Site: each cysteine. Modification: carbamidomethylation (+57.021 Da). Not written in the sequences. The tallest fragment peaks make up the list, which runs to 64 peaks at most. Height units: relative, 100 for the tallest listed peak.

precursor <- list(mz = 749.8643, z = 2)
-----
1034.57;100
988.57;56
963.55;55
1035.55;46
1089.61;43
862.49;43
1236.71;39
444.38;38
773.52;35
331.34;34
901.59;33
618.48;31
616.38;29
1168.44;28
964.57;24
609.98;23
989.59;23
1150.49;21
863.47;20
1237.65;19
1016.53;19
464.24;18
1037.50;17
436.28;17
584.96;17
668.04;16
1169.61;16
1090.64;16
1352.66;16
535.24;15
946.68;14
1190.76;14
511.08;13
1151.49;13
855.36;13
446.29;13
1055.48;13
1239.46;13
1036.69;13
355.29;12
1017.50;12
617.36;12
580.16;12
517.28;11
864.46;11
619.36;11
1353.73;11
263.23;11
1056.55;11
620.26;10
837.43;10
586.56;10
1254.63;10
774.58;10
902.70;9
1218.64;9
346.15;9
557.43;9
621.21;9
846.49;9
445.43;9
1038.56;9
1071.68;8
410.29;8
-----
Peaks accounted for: 331.34 is y3 +ALK, 444.38 is y4 +I, 557.43 is y5 +I, 773.52 is y7 +ES, 901.59 is y8 +Q, 988.57 is y9 +S, 1089.61 is y10 +T, 1236.71 is y11 +M(+15.99), 263.23 is b2 +DM(+15.99), 410.29 is b3 +M(+15.99), 511.08 is b4 +T, 855.36 is b7 +SQE, 1055.48 is b9 +SI, 1168.44 is b10 +I, 1239.46 is b11 +A, 1352.66 is b12 +L, 1071.68 is y10-H2O, 1218.64 is y11-H2O, 580.16 is b5-H2O, 1037.50 is b9-H2O, 1150.49 is b10-H2O, 445.43 is y4 isotope, 774.58 is y7 isotope, 902.70 is y8 isotope, 989.59 is y9 isotope, 1038.56 is b9-H2O isotope, 1056.55 is b9 isotope, 1090.64 is y10 isotope, 1169.61 is b10 isotope, 1237.65 is y11 isotope, 1353.73 is b12 isotope
Rank 1: DM(+15.99)M(+15.99)TSQESIIALK (prob. 0.99)
Modified residues: oxidation on M2 and oxidation on M3
Matched intensity: 47%
Bond coverage: 11 of 12
Protein match: UVB-resistance protein (B9G79_06835, A0A1Z3N779)
Protein's organism: Bdellovibrio bacteriovorus

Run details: Conditions of this sample: organism: Bdellovibrio bacteriovorus; material: cells; extract: sucrose gradient top fraction (soluble cytosolic proteins); method: LTQ Orbitrap Velos, CID, 120 min stepped gradient. enzyme=trypsin. Frag. method: CID. Low-resolution MS/MS; allow 0.5 m/z on fragment masses.